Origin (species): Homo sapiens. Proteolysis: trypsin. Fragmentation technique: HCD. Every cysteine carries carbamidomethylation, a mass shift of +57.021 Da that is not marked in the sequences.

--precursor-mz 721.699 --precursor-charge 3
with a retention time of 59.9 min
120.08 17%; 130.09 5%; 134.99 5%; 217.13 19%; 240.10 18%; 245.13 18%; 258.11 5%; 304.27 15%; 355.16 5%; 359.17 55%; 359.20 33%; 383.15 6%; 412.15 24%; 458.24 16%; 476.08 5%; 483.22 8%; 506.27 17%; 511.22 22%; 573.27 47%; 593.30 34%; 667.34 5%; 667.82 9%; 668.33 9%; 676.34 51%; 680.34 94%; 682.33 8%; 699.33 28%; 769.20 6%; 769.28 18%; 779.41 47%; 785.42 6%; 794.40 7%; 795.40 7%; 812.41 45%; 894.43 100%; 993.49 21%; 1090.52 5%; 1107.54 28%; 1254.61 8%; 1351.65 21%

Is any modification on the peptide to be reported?
None to report.

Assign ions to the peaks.
y3 +PSR 359.20; y4 +F 506.27; y5 +S 593.30; y6 +S 680.34; y7 +V 779.41; y8 +D 894.43; y9 +V 993.49; y10 +N 1107.54; y11 +F 1254.61; y12 +P 1351.65; y12++ 676.34; b2 +EQ 258.11; b7 699.33; b8 +I 812.41; y2-NH3 245.13; y10-NH3 1090.52; y12-NH3++ 667.82; b2-H2O 240.10; b4-H2O 412.15; b5-H2O 511.22; b8-H2O 794.40; b8-NH3 795.40; internal PFN 359.17; internal PFNV 458.24; internal PFNVD 573.27; immonium F 120.08; y12-NH3++ isotope 668.33

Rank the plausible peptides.
EQGDVIGIPFNVDVSSFPSR
Conf.: almost certain

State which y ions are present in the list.
y3, y4, y5, y6, y7, y8, y9, y10, y11 and y12.

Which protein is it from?
Zinc finger protein 33A (ZNF33A, Q06730), residues 116 to 135.